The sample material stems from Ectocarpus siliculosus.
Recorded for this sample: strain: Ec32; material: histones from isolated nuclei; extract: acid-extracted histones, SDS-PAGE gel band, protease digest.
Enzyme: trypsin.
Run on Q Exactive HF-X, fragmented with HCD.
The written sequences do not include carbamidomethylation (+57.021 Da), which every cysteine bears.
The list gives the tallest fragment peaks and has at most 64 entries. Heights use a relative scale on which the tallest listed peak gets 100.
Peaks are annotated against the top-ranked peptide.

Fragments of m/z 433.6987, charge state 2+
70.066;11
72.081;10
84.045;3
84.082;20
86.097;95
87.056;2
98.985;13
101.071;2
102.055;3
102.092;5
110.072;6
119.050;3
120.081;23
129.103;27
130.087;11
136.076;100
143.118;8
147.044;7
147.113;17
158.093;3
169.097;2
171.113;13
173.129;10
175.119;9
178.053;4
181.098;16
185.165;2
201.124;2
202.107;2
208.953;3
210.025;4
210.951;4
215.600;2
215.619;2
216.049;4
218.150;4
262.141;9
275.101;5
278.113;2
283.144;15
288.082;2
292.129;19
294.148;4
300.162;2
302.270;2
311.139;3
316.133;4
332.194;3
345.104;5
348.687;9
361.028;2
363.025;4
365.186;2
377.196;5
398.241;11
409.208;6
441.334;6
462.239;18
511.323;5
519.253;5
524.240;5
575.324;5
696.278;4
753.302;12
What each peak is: 147.113 y1 +K | 262.141 y2 +D | 409.208 y3 +F | 524.240 y4 +D | 696.278 y6 +GD | 753.302 y7 +G | 171.113 b2 +LG | 129.103 y1-H2O | 130.087 y1-NH3 | 143.118 a2 | 288.082 internal-GDD | 345.104 internal-GGDD | 84.082 imm K-NH3 | 86.097 imm L/I | 120.081 imm F
Interpretation: LGGDDFDK
Confidence: 0.99
Not ruled out: none
Modifications: none
Elemental formula: C37H55N9O15
Calculated monoisotopic mass: 865.3818 Da
Intensity explained: 41%
Bonds covered: 6 of 7
Taxon: Ectocarpus siliculosus
Observed mass: 865.383 Da